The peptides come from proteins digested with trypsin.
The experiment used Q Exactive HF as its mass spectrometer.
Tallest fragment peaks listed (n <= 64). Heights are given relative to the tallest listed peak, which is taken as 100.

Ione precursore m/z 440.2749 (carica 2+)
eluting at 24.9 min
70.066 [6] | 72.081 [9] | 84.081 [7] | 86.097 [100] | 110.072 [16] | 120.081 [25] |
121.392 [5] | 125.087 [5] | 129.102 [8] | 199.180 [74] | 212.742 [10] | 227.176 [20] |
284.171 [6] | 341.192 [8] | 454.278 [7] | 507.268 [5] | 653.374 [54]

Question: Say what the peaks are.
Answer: 84.081 immonium K-NH3, 86.097 immonium L/I, 110.072 immonium H, 129.102 y1-H2O, 199.180 a2, 227.176 b2, 284.171 y2, 341.192 y3, 454.278 y4, 653.374 y6

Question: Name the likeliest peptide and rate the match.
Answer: LIAQLGHK
Confidence in the match: firm, 99%

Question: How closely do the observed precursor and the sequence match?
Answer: Since the calculated m/z is 440.2742, the error works out to +1.7 ppm.

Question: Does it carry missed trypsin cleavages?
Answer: None.

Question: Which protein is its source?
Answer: 3-hydroxyacyl-CoA dehydrogenase (MLI01_19590, A0A4Y4B9V7, Microbacterium maritypicum), residues 114 to 121; it is shared, with other genes numbering 3.